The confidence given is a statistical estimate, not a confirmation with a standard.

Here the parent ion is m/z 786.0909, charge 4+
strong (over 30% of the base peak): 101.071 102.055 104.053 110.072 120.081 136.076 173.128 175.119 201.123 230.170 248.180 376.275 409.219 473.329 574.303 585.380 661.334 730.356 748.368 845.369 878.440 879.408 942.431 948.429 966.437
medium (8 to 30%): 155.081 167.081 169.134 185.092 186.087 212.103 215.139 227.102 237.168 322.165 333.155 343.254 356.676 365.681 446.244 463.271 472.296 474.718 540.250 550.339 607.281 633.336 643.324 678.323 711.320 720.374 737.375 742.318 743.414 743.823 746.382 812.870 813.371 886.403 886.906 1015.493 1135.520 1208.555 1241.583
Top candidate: (tmt)-SEQSSMSIEFGQES(ph)PEHSLAM(ox)DFSR (very strong)
Calculated mass: 3140.3307 Da; Matched intensity: 65%; Observed mass: 3140.334 Da; Order not shown by the fragments: S1-E2, I8-E9, F10-E16, S18-L19, A20-D22, F23-S24
Identified fragments:
mz,ion
101.071,Imm-Q
102.055,Imm-E
104.053,Imm-M
110.072,Imm-H
120.081,Imm-F
173.128,int(SI-CO)
175.119,y1
186.087,int(GQ)
201.123,int(SI)
227.102,int(PE)
230.170,tag ion
333.155,int(FGQ)
409.219,y3
446.244,b2
540.250,y9++
574.303,b3
607.281,y5-CH4SO
633.336,a4
643.324,b4-H2O
661.334,b4
678.323,y6-CH4SO
720.374,a5
730.356,b5-H2O
742.318,y6
748.368,b5
878.440,y8-CH4SO
879.408,b6
942.431,y8
948.429,b7-H2O
966.437,b7
1015.493,y9-CH4SO
1208.555,b9
1241.583,y11-CH4SO

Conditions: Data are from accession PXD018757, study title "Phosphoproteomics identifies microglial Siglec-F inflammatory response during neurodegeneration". Source species: Mus musculus. Recorded for this sample: method: TMT labelled, phosphopeptide enrichment, LC-MS/MS. The digesting enzyme was trypsin. Fragmentation type: HCD.